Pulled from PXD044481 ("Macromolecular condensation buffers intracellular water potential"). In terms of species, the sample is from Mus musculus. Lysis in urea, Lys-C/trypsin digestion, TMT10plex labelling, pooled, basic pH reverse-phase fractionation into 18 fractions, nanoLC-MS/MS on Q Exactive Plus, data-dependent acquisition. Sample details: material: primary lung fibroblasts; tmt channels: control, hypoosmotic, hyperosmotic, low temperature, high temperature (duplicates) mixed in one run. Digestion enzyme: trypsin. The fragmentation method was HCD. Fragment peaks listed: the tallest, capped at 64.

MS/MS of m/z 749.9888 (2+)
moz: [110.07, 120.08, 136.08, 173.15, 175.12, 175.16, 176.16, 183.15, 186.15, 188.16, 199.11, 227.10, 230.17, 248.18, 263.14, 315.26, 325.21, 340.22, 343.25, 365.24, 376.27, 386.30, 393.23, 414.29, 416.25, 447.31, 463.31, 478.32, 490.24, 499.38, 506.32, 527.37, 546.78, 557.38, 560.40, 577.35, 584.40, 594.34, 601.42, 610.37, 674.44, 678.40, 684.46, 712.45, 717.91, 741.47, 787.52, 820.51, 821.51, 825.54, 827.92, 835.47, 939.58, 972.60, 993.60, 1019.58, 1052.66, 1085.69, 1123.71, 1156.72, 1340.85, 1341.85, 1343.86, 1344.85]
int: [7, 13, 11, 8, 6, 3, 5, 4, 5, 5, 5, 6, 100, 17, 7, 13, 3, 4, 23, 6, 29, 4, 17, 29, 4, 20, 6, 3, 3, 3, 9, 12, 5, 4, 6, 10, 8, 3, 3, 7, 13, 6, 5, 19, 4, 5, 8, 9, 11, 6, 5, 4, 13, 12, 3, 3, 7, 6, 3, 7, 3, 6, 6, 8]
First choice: [TMT6plex]-LALGQINIAK[TMT6plex] [99%]
Formula: C63[13C]8H125N15[15N]2O17; Calculated monoisotopic mass: 1497.9648 Da; Error: -1.2 ppm; Bonds covered: 9 of 9; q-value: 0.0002; Precursor neutral mass: 1497.963 Da
Fragment ions: 376.27 is y(1), 447.31 is y(2), 560.40 is y(3), 674.44 is y(4), 787.52 is y(5), 972.60 is y(7), 1085.69 is y(8), 1156.72 is y(9), 343.25 is b(1), 414.29 is b(2), 527.37 is b(3), 584.40 is b(4), 712.45 is b(5), 825.54 is b(6), 939.58 is b(7), 1052.66 is b(8), 1123.71 is b(9), 315.26 is a(1), 386.30 is a(2), 499.38 is a(3), 684.46 is a(5), 741.47 is precursor-NH3(2+), 230.17 is cleaved tag